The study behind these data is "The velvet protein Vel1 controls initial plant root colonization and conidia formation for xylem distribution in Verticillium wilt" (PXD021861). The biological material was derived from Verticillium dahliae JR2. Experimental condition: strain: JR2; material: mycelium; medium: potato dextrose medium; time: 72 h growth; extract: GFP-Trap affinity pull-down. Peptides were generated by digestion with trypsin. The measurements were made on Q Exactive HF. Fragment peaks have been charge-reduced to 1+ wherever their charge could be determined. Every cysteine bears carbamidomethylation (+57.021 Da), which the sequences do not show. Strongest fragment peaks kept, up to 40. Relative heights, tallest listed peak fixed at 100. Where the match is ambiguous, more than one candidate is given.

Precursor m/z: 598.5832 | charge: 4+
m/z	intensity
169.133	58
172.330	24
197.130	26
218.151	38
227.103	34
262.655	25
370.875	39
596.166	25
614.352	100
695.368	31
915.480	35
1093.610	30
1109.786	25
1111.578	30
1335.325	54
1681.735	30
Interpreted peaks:
ion	m/z
y_2	218.151
y_6	614.352
y_9	915.480
y_11	1111.578
b_7	695.368
y_11-18	1093.610
int(PV-28)	169.133
int(PV)	197.130
int(PE)	227.103
Sequences that fit: {"TAKPEPAKTEVKPVEATPVAEAK": 0.60}